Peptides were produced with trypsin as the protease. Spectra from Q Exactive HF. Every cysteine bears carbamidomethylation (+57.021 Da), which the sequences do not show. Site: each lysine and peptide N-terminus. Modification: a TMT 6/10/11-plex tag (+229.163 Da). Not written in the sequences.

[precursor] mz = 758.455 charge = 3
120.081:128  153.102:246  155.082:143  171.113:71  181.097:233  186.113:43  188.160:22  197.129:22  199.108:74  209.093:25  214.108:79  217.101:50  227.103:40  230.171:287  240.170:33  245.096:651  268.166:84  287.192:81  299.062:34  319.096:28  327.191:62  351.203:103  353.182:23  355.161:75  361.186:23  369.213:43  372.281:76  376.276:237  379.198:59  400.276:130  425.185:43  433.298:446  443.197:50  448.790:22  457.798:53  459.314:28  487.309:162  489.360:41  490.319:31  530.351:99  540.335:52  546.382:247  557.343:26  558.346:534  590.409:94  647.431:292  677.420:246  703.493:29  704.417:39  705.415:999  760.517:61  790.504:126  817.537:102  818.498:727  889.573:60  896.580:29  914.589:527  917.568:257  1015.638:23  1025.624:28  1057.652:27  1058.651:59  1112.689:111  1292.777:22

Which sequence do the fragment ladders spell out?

The precursor at m/z 758.455 with charge 3+ has a neutral mass of 2272.343 Da.

The y series goes from the C-terminus, and its starting value is water plus a proton (19.018):
y1 376.276: +357.258 = K(+229.16)
y2 433.298: +57.022 = G
y3 546.382: +113.084 = L/I
y4 647.431: +101.049 = T
y5 760.517: +113.086 = L/I
y6 817.537: +57.020 = G
y7 914.589: +97.052 = P
y8 1015.638: +101.049 = T
y9 1112.689: +97.051 = P
Subtracting the last y ion from MH+: 1160.66 = a stretch of undetermined residues

The b ions, taken from the N-terminus, build up from a proton (1.007):
b1 287.192: +286.185 = G with the terminal +229.16
b2 400.276: +113.084 = L/I
b3 487.309: +87.033 = S
b4 558.346: +71.037 = A
b5 705.415: +147.069 = F
b6 818.498: +113.083 = L/I
b7 917.568: +99.070 = V

Given the precursor mass, the b ion at 917.568 and the y ion at 1112.689 break bonds that are 244.10 apart: possibly M(+15.99) + P (order not shown)

From these steps alone: GLSAFLV[244.10]PTPGLTLGK. L = Leu or Ile.

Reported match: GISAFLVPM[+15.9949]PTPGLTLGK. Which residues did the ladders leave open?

The gap of 244.10 is PM[+15.9949], calculated 244.088.
Its calculated mass is 2272.327 Da, and the precursor gives 2272.343.

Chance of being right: 99%
Ions assigned:
376.276,y(1)
433.298,y(2)
546.382,y(3)
647.431,y(4)
760.517,y(5)
817.537,y(6)
914.589,y(7)
457.798,y(7)(2+)
1015.638,y(8)
1112.689,y(9)
287.192,b(1)
400.276,b(2)
487.309,b(3)
558.346,b(4)
705.415,b(5)
818.498,b(6)
917.568,b(7)
896.580,y(7)-H2O
448.790,y(7)-H2O(2+)
1292.777,y(11)-CH4SO
540.335,b(4)-H2O
372.281,a(2)
459.314,a(3)
530.351,a(4)
677.420,a(5)
790.504,a(6)
889.573,a(7)
155.082,PG internal
171.113,GL internal
181.097,PT-H2O internal
197.129,VP internal
199.108,PT internal
217.101,PM[+15.9949]-CO internal
245.096,PM[+15.9949] internal
268.166,PGL internal
353.182,PTPG internal
369.213,TPGL internal
443.197,PM[+15.9949]PT internal
120.081,F immonium
230.171,tag ion